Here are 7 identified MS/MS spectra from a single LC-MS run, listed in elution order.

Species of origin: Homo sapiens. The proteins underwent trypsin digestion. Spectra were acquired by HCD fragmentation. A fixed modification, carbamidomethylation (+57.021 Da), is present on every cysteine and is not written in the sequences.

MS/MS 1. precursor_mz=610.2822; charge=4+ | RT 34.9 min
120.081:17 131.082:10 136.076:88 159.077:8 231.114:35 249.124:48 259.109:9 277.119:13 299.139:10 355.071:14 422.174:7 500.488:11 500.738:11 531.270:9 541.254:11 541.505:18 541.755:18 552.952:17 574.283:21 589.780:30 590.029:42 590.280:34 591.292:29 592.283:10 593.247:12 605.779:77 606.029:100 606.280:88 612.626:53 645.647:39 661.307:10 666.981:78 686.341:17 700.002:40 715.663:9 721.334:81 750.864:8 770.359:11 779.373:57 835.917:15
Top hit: EFYYDEKEIEREREEM[+15.9949]AR (90%)
Error: +5.8 ppm
Bond coverage: 6 of 17
Identified fragments: 606.029 = parent-NH3^4, 606.280 = parent-NH3^4+i, 136.076 = imm. Y, 721.334 = y16^3, 666.981 = y15^3, 605.779 = parent-H2O^4, 612.626 = y14^3, 249.124 = a2, 574.283 = y13^3, 541.505 = y16^4+i, 541.755 = y16^4+2i, 120.081 = imm. F, 277.119 = b2, 541.254 = y16^4, 500.488 = y15^4, 500.738 = y15^4+i, 770.359 = y17^3, 259.109 = b2-H2O, 531.270 = y12^3, 422.174 = b3-H2O

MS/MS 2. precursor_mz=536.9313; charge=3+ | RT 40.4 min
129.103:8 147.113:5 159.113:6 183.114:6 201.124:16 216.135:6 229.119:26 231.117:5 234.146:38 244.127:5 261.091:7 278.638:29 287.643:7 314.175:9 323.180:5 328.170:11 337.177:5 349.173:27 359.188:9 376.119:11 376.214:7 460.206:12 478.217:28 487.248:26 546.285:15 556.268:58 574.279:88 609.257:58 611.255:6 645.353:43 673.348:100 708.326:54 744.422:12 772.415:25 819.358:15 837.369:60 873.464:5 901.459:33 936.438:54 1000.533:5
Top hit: RMAQSVVEVMEDSK (99%)
Error: +4.6 ppm
Bond coverage: 11 of 13
Identified fragments: 673.348 = b6, 574.279 = b5, 837.369 = y7, 609.257 = y5, 556.268 = b5-H2O, 708.326 = y6, 936.438 = y8, 645.353 = a6, 234.146 = y2, 901.459 = b8, 278.638 = b5-H2O^2, 478.217 = y4, 349.173 = y3, 229.119 = internal-VE, 487.248 = b4, 772.415 = b7, 201.124 = internal-VE-CO, 819.358 = y7-H2O, 546.285 = a5, 744.422 = a7, 460.206 = y4-H2O, 376.119 = internal-MED, 328.170 = b6-H2O^2, 359.188 = b3, 129.103 = y1-H2O, 261.091 = internal-ME, 287.643 = b5^2, 216.135 = y2-H2O, 244.127 = b4^2, 1000.533 = b9, 147.113 = y1, 873.464 = a8, 231.117 = internal-VM, 337.177 = b6^2

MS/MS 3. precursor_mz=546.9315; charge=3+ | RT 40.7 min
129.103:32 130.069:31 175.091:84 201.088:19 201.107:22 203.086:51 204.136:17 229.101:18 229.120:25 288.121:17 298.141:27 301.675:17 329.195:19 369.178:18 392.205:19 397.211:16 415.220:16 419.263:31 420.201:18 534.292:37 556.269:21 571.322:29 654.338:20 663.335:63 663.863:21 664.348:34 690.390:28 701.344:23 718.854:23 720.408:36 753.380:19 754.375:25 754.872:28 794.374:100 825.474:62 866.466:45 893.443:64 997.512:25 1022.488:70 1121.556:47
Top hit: MAQ[+0.9840]SVVEVMEDSKGK (99%)
Error: +5.2 ppm
Bond coverage: 11 of 14
Identified fragments: 794.374 = y7, 175.091 = a2, 1022.488 = y9, 893.443 = y8, 663.335 = y6, 203.086 = b2, 1121.556 = y10, 534.292 = y5, 129.103 = y1-H2O, 419.263 = y4, 754.872 = y14^2+i, 229.120 = internal-VE, 754.375 = y14^2, 718.854 = y13^2, 654.338 = y12^2, 201.088 = internal-AQ[+0.9840], 204.136 = y2, 288.121 = internal-AQ[+0.9840]S, 415.220 = internal-Q[+0.9840]SVV

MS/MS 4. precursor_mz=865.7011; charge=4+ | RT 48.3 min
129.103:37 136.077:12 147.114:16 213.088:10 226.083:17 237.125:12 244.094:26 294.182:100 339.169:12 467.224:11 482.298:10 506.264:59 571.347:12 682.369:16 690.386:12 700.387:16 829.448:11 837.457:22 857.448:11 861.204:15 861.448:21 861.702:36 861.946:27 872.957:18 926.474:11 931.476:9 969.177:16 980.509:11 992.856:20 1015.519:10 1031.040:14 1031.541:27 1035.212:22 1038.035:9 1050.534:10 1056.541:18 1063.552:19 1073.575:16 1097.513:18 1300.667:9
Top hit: ENLQALERMNTVTSKSNLSYNTKFAIPDFK (90%)
Error: +7.2 ppm
Bond coverage: 12 of 29
Identified fragments: 294.182 = y2, 506.264 = y4, 129.103 = y1-H2O, 861.702 = parent-NH3^4+i, 861.946 = parent-NH3^4+2i, 1031.541 = y18^2+i, 244.094 = b2, 1035.212 = y27^3, 837.457 = y7, 861.448 = parent-NH3^4, 872.957 = y15^2, 226.083 = b2-H2O, 147.114 = y1, 861.204 = parent-H2O^4, 1031.040 = y18^2, 339.169 = b3-H2O, 690.386 = y6, 136.077 = imm. Y, 980.509 = y17^2, 829.448 = y14^2, 467.224 = b4-H2O, 1050.534 = b19-NH3^2, 1015.519 = b18^2, 213.088 = internal-PD

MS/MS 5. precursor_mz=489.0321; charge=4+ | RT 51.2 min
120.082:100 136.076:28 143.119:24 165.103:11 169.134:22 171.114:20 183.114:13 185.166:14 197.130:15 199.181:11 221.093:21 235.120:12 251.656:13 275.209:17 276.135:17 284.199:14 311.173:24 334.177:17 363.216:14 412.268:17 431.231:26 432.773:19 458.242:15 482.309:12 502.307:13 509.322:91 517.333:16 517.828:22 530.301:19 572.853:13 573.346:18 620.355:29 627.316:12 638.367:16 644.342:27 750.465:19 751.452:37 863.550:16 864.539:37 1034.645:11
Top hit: YGLPVNFQAVLLQ[+0.9840]PHKK (99%)
Error: +5.6 ppm
Bond coverage: 13 of 16
Identified fragments: 120.082 = imm. F, 509.322 = y4, 751.452 = y6, 864.539 = y7, 136.076 = imm. Y, 644.342 = b6, 431.231 = b4, 311.173 = y5-NH3^2, 143.119 = internal-GL-CO, 517.828 = y9^2, 169.134 = internal-PV-CO, 221.093 = b2, 171.114 = internal-GL, 530.301 = b5, 432.773 = y7^2, 573.346 = y10-NH3^2, 276.135 = internal-FQ, 334.177 = b3, 412.268 = y3, 275.209 = y2, 638.367 = y5, 197.130 = internal-PV, 458.242 = internal-PVNF, 284.199 = internal-AVL, 363.216 = internal-PHK, 502.307 = a5, 235.120 = internal-PH, 627.316 = b6-NH3, 482.309 = y8^2, 1034.645 = y9

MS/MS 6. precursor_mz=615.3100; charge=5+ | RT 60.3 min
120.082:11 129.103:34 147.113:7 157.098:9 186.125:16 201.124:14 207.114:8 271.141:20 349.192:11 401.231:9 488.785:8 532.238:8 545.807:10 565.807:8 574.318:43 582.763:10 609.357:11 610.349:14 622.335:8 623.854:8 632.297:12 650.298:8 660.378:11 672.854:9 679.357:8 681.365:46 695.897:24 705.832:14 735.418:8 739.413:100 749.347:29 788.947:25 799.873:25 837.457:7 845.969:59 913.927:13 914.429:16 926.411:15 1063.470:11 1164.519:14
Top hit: GKVQEHLLANGVDLTSFVTHFEWDMAK (90%)
Error: -1.3 ppm
Bond coverage: 17 of 26
Identified fragments: 681.365 = b13^2, 574.318 = b11^2, 129.103 = y1-H2O, 749.347 = y12^2, 799.873 = y13^2, 271.141 = internal-NGV, 914.429 = y15^2+i, 186.125 = b2, 926.411 = y7, 705.832 = y11^2, 1164.519 = y9, 201.124 = y2-NH3, 913.927 = y15^2, 632.297 = y10^2, 1063.470 = y8, 349.192 = y3, 120.082 = imm. F, 545.807 = b10^2, 582.763 = y9^2, 672.854 = b13-NH3^2, 157.098 = internal-GV, 650.298 = y5, 532.238 = y8^2, 488.785 = b9^2, 623.854 = b12^2, 565.807 = b11-NH3^2, 679.357 = b6, 147.113 = y1

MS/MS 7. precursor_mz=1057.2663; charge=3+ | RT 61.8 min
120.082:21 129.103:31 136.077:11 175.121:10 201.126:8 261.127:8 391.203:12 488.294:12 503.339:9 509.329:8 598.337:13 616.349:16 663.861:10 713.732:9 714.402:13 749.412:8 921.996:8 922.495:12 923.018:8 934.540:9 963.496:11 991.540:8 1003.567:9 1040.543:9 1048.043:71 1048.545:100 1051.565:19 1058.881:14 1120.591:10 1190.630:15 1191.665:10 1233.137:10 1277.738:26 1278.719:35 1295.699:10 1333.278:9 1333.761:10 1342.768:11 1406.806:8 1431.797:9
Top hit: YPVKQPLVSVVDTIAKQLAQIEMDLKSR (90%)
Error: +6.0 ppm
Bond coverage: 10 of 27
Identified fragments: 1277.738 = y23^2, 616.349 = b5, 1190.630 = y10, 598.337 = b5-H2O, 488.294 = b4, 136.077 = imm. Y, 175.121 = y1, 503.339 = y4, 1431.797 = y12, 991.540 = y8, 923.018 = y16^2, 261.127 = b2, 749.412 = y6